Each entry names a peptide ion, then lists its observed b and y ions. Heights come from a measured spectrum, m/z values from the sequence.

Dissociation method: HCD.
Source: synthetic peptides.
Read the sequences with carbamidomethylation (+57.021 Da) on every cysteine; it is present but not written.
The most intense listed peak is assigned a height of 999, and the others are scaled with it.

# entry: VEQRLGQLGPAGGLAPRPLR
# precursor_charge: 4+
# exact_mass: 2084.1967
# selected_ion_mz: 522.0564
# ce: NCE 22
#ProductMz,rel_int,ion
229.118,140,b2
368.893,440,y11^3+
387.900,180,y12^3+
406.225,140,b7^2+
425.595,50,y13^3+
440.280,20,y8^2+
462.767,110,b8^2+
468.281,10,y14^3+
468.791,130,y9^2+
491.277,240,b9^2+
504.309,100,y10^2+
539.804,10,b10^2+
552.835,999,y11^2+
575.322,20,b11^2+
577.016,70,y17^3+
581.346,699,y12^2+
619.703,679,y18^3+
626.362,20,b5
637.888,210,y13^2+
662.717,290,y19^3+
683.383,30,b6
701.917,10,y14^2+
730.428,10,y15^2+
811.442,160,b7
924.526,70,b8
981.548,120,b9

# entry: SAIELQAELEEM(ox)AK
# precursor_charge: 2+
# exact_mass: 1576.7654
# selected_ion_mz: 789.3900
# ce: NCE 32
#ProductMz,rel_int,ion
147.113,90,y1
159.076,310,b2
218.150,120,y2
272.160,869,b3
365.185,400,y3
401.203,999,b4
494.228,420,y4
514.287,240,b5
532.750,30,y9^2+
589.292,30,y10^2+
623.271,410,y5
642.346,50,b6
713.383,80,b7
736.355,470,y6
842.425,30,b8
865.397,509,y7
936.434,989,y8
1064.493,569,y9
1177.577,490,y10
1306.620,290,y11
1419.704,20,y12

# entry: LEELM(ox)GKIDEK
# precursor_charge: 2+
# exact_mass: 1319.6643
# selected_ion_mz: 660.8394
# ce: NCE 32
#ProductMz,rel_int,ion
147.113,323,y1
243.134,999,b2
276.155,753,y2
372.177,615,b3
391.182,261,y3
418.713,61,y7^2+
475.255,123,y8^2+
485.261,123,b4
504.266,154,y4
539.776,292,y9^2+
587.787,15,b10^2+
604.297,261,y10^2+
632.361,31,y5
689.383,507,y6
817.412,46,b7
836.418,338,y7
930.496,77,b8
949.502,277,y8
1045.523,307,b9
1078.545,307,y9
1174.566,46,b10
1207.588,61,y10

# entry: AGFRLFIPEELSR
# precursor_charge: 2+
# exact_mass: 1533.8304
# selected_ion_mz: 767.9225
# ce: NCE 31
#ProductMz,rel_int,ion
175.119,450,y1
262.151,100,y2
276.134,30,b3
375.235,430,y3
432.235,340,b4
504.278,519,y4
545.319,70,b5
580.809,80,b10^2+
630.359,70,y10^2+
633.320,20,y5
692.388,90,b6
703.893,30,y11^2+
730.373,999,y6
732.404,20,y12^2+
805.472,759,b7
843.457,300,y7
990.525,380,y8
1031.567,390,b9
1103.609,460,y9
1160.610,470,b10
1273.694,90,b11
1360.726,180,b12